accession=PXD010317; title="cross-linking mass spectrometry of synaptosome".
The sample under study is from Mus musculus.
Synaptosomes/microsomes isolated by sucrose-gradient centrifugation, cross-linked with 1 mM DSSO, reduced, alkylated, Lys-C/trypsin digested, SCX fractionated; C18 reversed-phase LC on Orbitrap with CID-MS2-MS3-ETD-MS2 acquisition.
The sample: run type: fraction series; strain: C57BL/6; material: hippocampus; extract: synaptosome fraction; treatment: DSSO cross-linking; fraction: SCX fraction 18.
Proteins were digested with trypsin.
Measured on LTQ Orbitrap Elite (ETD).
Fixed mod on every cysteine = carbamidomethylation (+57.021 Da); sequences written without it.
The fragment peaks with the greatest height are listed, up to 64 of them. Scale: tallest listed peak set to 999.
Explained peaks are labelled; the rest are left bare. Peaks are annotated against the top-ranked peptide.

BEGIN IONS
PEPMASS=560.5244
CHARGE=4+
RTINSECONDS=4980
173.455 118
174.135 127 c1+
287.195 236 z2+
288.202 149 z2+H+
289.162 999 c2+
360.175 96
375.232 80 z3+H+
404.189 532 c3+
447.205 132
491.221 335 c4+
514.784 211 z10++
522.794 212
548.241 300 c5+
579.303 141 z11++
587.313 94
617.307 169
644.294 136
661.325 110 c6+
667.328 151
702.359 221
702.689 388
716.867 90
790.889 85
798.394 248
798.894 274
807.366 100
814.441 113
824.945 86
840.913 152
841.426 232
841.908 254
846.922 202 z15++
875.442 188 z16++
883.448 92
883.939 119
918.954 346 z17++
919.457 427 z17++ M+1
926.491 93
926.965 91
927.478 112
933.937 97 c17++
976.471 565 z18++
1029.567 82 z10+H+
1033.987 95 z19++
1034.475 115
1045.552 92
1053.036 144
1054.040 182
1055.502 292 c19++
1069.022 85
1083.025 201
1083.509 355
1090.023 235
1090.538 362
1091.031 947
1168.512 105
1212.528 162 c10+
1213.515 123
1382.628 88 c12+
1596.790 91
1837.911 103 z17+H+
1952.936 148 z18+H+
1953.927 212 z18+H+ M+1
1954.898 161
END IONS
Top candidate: RDDSGIYVCEGINEAGISRK
Estimated confidence: near certain
PTMs: only the fixed ones | Calculated monoisotopic mass: 2238.0699 Da | Explained intensity: 47% | Cleavages seen: 12 of 19 | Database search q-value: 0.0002 | Protein: Vascular cell adhesion protein 1 (Vcam1, P29533) | Protein positions: 571-590 | Precursor neutral mass: 2238.068 Da | Order not fixed by the main ion series: Y7-C9, G11-I12, N13-I17